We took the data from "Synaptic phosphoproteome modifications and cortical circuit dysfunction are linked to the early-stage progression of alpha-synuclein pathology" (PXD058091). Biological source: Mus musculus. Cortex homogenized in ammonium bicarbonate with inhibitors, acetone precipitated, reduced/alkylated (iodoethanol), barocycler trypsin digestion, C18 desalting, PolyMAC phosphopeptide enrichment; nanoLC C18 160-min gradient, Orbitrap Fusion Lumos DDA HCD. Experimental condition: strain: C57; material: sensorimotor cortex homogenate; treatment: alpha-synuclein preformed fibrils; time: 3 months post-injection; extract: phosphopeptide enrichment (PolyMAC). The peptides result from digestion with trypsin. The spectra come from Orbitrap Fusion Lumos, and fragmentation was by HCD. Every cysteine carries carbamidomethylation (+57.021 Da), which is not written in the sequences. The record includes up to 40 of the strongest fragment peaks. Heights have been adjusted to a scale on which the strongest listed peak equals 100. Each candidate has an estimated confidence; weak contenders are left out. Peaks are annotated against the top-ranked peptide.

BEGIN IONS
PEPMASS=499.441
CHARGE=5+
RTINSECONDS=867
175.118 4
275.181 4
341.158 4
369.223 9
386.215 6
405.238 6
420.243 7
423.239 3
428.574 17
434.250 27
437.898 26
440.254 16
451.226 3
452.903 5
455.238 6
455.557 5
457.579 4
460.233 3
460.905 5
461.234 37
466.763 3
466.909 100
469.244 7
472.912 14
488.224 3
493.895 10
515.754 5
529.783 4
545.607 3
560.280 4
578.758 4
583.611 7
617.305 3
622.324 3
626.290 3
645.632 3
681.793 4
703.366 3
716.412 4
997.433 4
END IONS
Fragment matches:
- y8^2+, 469.244
- y15^3+, 583.611
- b3, 386.215
- b4-H2O, 455.238
- b5, 560.280
- b6, 617.305
- y8-H2O^2+, 460.233
- y16^3+, 626.290
- y6, 703.366
ID: RTQSSGQDGRPQEEPHAEDLQK
Match confidence: probable
Alternative assignments: -
Chemical formula: C100H161N35O40 | Explained intensity: 11% | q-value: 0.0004 | Protein: Phosphatidylinositol 4-phosphate 5-kinase type-1 gamma (Pip5k1c, O70161) | Species: Mus musculus | Precursor neutral mass: 2492.169 Da | Residues the ladder does not order: R1-Q3, D8-E14, P15-H16, A17-K22